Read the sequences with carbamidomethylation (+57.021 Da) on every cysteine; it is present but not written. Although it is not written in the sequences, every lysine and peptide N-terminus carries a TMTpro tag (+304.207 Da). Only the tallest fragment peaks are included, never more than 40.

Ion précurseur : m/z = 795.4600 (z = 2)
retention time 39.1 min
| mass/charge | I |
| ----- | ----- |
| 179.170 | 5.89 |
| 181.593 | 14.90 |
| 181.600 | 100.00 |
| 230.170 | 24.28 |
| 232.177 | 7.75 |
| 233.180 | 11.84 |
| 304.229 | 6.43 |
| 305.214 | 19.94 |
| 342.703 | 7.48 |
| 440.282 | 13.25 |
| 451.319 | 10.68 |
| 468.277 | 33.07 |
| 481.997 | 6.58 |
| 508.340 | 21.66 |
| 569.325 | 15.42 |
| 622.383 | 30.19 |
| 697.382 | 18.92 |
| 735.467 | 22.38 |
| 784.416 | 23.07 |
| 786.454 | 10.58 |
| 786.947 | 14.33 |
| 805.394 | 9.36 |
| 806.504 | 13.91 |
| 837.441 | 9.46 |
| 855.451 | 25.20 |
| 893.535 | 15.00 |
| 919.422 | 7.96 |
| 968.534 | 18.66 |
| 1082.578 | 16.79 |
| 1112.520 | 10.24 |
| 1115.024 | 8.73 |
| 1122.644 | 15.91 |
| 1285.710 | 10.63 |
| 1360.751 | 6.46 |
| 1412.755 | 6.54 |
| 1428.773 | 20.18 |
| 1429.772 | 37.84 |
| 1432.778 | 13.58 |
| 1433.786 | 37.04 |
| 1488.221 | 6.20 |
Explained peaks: 451.319: y1 +K; 508.340: y2 +G; 622.383: y3 +N; 735.467: y4 +L; 806.504: y5 +A; 893.535: y6 +S; 1122.644: y8 +TQ; 468.277: b1 +Y; 569.325: b2 +T; 697.382: b3 +Q; 784.416: b4 +S; 855.451: b5 +A; 968.534: b6 +L; 1082.578: b7 +N; 837.441: b5-18; 440.282: a1; 786.454: prec-18(2+); 786.947: prec-17(2+); 305.214: tag ion
Ranking:
* YTQSALNGK (prob. 99%)
Modifications: only the fixed ones; Chemical formula: C58[13C]14H118N14[15N]4O21; Precursor mass error: -1.0 ppm; Intensity explained: 49%; From protein: Metalloreductase STEAP4 (Steap4, Q923B6); Residues: 459-467; Stretches of unproven order: none

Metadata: The sample was prepared from Mus musculus. Sample details: material: liver; mixed channels: liver from 8 mouse strains (129S1/SvImJ, A/J, C57BL/6J, CAST/EiJ, NOD/ShiLtJ, NZO/HlLtJ, PWK/PhJ, WSB/EiJ). Digestion protease: trypsin. Which instrument and fragmentation? Orbitrap Eclipse and HCD.